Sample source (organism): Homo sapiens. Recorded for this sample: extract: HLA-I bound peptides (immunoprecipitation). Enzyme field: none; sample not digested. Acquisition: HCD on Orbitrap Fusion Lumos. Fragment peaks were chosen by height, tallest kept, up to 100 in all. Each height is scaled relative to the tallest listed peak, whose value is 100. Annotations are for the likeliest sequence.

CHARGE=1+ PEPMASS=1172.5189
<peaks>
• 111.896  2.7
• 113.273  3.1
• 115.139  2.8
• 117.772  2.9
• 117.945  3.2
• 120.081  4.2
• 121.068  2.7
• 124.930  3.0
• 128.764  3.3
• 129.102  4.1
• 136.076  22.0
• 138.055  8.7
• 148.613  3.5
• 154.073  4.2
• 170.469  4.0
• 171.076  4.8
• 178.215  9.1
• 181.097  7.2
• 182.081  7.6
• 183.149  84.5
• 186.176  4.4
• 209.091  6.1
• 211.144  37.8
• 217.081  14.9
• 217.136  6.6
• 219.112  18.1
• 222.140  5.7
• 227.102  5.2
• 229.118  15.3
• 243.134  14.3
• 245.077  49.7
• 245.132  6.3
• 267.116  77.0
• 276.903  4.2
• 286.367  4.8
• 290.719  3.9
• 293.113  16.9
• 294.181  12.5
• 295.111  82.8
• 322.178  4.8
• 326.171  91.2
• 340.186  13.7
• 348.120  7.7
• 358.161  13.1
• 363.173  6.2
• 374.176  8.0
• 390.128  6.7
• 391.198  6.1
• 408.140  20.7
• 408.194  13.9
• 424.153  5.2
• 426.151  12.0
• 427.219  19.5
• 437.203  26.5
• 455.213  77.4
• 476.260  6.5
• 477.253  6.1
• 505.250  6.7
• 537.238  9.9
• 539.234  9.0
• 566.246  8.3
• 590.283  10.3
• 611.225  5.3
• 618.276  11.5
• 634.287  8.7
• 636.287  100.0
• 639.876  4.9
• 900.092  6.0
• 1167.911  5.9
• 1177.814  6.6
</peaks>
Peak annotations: 136.076 = imm. Y, 182.081 = y1, 267.116 = a2, 293.113 = y2-H2O, 295.111 = b2, 322.178 = internal-IEP-H2O, 326.171 = internal-PID, 340.186 = internal-IEP, 358.161 = internal-IDE, 374.176 = internal-MIE, 408.140 = y3-H2O, 408.194 = b3, 426.151 = y3, 455.213 = internal-EPID, 537.238 = b4, 539.234 = y4, 618.276 = y5-H2O, 634.287 = b5, 636.287 = y5
Candidate sequences:
1) YMIEPIDEY | 0.99
Mods: none; Molecular formula: C54H77N9O18S; Theoretical neutral mass: 1171.5107 Da; Precursor mass error: +0.8 ppm; Intensity explained: 54%; Backbone bonds with an ion: 6 of 8; Protein: Heat shock protein HSP 90-alpha (HSP90AA1, P07900); Neutral mass: 1171.512 Da